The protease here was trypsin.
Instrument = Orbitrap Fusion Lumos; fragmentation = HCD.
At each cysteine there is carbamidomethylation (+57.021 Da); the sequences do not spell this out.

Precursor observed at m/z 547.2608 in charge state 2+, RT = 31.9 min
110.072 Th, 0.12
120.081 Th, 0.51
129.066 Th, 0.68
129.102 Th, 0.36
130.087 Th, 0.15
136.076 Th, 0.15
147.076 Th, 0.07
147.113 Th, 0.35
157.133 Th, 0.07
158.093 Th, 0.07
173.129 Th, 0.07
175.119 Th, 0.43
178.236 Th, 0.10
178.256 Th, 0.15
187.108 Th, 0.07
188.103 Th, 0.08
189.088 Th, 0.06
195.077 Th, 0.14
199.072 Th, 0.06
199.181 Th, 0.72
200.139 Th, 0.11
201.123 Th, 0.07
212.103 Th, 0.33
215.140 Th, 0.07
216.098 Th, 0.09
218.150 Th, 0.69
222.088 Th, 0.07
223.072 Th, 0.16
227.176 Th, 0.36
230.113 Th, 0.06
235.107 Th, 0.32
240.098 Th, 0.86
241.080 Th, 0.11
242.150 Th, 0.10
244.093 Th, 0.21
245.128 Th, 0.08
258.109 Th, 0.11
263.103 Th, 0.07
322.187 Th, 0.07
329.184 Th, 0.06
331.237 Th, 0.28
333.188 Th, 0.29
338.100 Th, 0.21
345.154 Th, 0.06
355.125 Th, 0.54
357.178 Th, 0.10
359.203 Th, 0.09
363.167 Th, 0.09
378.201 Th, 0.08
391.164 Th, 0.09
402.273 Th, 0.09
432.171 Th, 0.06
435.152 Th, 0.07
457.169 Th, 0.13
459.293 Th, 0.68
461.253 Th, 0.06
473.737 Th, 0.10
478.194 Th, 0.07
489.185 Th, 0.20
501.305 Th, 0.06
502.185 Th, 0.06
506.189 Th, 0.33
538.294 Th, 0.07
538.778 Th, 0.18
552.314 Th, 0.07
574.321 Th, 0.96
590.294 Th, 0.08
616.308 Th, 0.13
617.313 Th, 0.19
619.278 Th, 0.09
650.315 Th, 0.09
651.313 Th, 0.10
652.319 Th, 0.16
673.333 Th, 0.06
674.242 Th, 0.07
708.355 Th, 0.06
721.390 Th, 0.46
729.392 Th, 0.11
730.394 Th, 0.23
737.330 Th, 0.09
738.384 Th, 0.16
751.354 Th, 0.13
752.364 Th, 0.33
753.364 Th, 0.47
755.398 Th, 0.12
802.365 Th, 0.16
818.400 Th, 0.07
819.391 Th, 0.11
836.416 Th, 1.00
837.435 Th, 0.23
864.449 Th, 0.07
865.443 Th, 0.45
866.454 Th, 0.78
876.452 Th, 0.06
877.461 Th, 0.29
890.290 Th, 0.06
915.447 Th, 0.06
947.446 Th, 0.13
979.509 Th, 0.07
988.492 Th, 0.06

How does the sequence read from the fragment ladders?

The precursor sits at m/z 547.2608 with charge 2+, so the neutral mass is 1092.507 Da.

y ions: C-terminus first, starting mass water plus a proton (19.018):
y1 147.113: +128.095 = K
y2 218.150: +71.037 = A
y3 331.237: +113.087 = L/I
y4 402.273: +71.036 = A
y5 459.293: +57.020 = G
y6 574.321: +115.028 = D
y7 721.390: +147.069 = F
y8 836.416: +115.026 = D
Delta mass, final y ion to intact peptide (MH+): 257.10 = a gap that may be A + W, or C(+57.02) + P, or E + Q (this step gives no order)

These singly charged ions give only part of the sequence: [257.10 Da]DFDGALAK. Read L as L or I.

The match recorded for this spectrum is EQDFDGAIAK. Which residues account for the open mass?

257.10 Da is EQ, whose residues add up to 257.101.
The peptide's calculated mass is 1092.509 Da.

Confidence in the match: confident
Assigned peaks:
- imm(F), 120.081
- y1-H2O, 129.102
- y1-NH3, 130.087
- y1, 147.113
- y2-H2O, 200.139
- y2-NH3, 201.123
- y2, 218.150
- a2, 230.113
- b2-H2O, 240.098
- b2-NH3, 241.080
- int. GAI, 242.150
- int. DGA, 244.093
- b2, 258.109
- y3, 331.237
- b3-H2O, 355.125
- int. DGAI, 357.178
- int. QDF, 391.164
- y4, 402.273
- int. DFDG, 435.152
- y5, 459.293
- y9-H2O++, 473.737
- int. QDFD, 506.189
- y6, 574.321
- b6-H2O, 674.242
- y7, 721.390
- y8-H2O, 818.400
- y8-NH3, 819.391
- y8, 836.416
- y9-NH3, 947.446
Looks chimeric with: NTFIQEPSR, 2+, precursor 546.28. Ions: y1 175.119, b2 216.098, y3 359.203, b3 363.167, y5 616.308, y6 729.392